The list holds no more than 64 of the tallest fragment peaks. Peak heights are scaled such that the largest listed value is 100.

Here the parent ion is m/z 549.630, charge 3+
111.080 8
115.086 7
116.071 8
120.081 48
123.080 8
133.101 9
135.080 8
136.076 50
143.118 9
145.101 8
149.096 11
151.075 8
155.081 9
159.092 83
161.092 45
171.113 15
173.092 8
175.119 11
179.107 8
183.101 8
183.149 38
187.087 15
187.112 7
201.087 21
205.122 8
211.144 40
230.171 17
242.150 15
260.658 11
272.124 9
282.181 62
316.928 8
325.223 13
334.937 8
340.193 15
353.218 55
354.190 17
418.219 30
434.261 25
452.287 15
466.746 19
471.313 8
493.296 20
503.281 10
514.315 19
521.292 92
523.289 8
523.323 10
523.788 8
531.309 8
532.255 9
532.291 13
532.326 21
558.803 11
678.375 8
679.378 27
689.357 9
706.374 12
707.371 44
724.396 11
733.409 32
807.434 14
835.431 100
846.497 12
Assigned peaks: y2 at 161.092 | b2 at 434.261 | b3 at 521.292 | b4 at 707.371 | b5 at 835.431 | y3-H2O at 272.124 | b3-H2O at 503.281 | b4-H2O at 689.357 | a3 at 493.296 | a4 at 679.378 | a5 at 807.434 | int AAV at 242.150 | int PLA at 282.181 | int PLAA at 353.218 | int PLAAV at 452.287 | int PLAAVA at 523.323 | imm(F) at 120.081 | imm(W) at 159.092 | cleaved tag at 230.171
Possible sequences: {"[TMT6plex]-GFSWQPLAAVAEAA": 0.90}
Modified residues: a TMT 6/10/11-plex tag on the N-terminus
Elemental formula: C74[13C]4H116N17[15N]O21
Cleavages seen: 5 of 13
Source protein: NAD(P)H-quinone oxidoreductase subunit N (ndhN, Q31L05)
Protein positions: 145-158
Observed mass: 1645.868 Da

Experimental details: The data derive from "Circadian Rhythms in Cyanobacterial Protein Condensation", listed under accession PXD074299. Sample organism: Synechococcus elongatus PCC 7942 = FACHB-805. Pellet and supernatant proteins chloroform-methanol extracted, trypsin digested, TMT labelled and fractionated; nano C18 Reprosil column, 180 min ACN gradient, Orbitrap Fusion Lumos DDA top20 HCD. Sample details: strain: PCC 7942; time: dawn; extract: soluble supernatant fraction. Peptides were produced with trypsin as the protease. MS instrument: Orbitrap Fusion Lumos | fragmentation: HCD.